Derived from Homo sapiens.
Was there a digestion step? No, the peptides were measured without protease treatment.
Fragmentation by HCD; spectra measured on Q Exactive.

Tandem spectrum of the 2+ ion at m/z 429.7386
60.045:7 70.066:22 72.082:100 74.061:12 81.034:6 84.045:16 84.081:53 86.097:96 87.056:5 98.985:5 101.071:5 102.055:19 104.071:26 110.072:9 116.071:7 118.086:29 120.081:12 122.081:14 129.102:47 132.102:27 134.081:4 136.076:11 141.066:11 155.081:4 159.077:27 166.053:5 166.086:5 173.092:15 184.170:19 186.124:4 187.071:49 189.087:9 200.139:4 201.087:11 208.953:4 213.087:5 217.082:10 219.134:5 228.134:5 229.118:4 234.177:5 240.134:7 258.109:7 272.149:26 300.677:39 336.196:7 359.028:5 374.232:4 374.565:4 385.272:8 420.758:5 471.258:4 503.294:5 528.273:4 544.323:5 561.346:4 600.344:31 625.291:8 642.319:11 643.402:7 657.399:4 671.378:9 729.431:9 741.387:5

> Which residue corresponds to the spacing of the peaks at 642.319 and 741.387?
Gap of 99.068 observed, consistent with residue mass 99.068 for valine (V).

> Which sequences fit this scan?
KENVGNVV [strong]

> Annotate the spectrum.
imm. V	72.08
imm. E-H2O	84.05
imm. K-NH3	84.08
imm. N	87.06
imm. E	102.06
y1	118.09
b2-H2O	240.13
b4	471.26
b5	528.27
b6-NH3	625.29
b6	642.32
b7	741.39

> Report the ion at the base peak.
m/z 72.082 is identified as imm. V, representing the immonium ion of valine.

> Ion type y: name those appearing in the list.
y1.

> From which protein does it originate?
Zinc finger protein with KRAB and SCAN domains 2 (ZKSCAN2, Q63HK3), residues 259 to 266.